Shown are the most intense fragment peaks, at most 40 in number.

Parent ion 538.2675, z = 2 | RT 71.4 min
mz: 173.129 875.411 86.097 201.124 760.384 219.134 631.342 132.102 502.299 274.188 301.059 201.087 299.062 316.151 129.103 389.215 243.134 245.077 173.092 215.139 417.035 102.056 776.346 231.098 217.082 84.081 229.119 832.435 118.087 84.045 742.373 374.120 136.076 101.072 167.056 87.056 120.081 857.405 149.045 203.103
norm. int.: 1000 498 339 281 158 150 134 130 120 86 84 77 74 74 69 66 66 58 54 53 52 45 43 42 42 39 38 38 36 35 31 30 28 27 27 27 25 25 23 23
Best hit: SLDEELDRV
Confidence: 0.99
Not ruled out: nothing close
Monoisotopic mass: 1074.5193 Da
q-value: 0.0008
Protein match: Stomatin-like protein 2, mitochondrial (STOML2, Q9UJZ1)
Location: 345-353
Organism: Homo sapiens
Neutral mass: 1074.520 Da
Ions assigned: {"84.045": "imm. E-H2O", "86.097": "imm. L/I", "102.056": "imm. E", "118.087": "y1", "173.129": "a2", "201.124": "b2", "215.139": "internal-EL-CO", "217.082": "internal-DE-CO", "229.119": "internal-LD", "243.134": "internal-EL", "245.077": "internal-DE", "274.188": "y2", "316.151": "b3", "374.120": "internal-DEE", "389.215": "y3", "502.299": "y4", "631.342": "y5", "742.373": "y6-H2O", "760.384": "y6", "857.405": "y7-H2O", "875.411": "y7"}

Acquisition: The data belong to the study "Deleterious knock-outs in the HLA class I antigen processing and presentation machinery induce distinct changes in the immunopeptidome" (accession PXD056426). Sample origin: Homo sapiens. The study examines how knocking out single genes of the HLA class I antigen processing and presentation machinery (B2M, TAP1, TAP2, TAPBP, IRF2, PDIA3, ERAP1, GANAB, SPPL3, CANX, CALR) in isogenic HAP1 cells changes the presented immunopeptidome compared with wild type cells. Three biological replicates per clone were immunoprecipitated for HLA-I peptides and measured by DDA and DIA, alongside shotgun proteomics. Experimental condition: strain: HAP1; material: cultured cells; extract: HLA class I immunopeptides (W6/32 immunoprecipitation). Was there a digestion step? No, the peptides were measured without protease treatment. Run on Q Exactive HF, fragmented with HCD.